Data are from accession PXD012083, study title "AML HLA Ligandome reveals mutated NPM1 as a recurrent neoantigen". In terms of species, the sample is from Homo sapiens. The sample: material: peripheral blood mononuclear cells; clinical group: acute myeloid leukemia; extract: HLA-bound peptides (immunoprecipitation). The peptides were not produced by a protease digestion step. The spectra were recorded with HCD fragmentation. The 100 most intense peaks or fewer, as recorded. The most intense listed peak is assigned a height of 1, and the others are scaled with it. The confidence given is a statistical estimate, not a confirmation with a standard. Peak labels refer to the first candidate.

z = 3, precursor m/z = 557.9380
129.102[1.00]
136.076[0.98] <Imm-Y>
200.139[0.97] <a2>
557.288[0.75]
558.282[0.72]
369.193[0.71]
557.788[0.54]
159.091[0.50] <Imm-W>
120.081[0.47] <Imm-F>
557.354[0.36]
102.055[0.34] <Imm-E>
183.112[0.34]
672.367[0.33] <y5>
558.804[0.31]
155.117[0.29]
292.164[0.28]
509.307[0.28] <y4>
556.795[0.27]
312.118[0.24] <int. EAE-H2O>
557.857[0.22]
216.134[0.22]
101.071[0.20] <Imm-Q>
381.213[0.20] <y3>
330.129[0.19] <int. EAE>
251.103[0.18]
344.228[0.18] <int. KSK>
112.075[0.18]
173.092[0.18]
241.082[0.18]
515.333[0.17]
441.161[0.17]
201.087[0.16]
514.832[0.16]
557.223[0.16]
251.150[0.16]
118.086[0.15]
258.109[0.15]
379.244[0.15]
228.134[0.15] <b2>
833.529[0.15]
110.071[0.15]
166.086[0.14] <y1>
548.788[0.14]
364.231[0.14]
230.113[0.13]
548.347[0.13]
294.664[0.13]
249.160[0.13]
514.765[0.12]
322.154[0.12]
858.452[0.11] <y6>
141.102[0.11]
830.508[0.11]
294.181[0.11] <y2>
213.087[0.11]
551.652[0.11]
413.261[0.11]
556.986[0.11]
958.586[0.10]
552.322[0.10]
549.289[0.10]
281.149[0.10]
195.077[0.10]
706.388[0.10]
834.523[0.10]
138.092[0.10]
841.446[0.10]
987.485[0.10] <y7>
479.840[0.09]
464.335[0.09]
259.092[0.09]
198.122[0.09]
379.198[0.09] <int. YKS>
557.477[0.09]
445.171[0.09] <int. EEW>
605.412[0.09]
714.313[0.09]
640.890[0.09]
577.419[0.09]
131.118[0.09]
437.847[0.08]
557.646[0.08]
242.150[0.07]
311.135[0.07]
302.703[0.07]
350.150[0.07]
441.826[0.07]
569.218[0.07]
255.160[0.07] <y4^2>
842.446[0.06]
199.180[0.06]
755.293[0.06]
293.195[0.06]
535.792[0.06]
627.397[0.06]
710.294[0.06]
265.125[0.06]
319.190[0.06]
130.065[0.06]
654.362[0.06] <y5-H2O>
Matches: {"NLQEAEEWYKSKF": "99%"}
PTMs: none | Monoisotopic mass: 1670.7940 Da | Precursor error: -1.1 ppm | Bonds covered: 8 of 12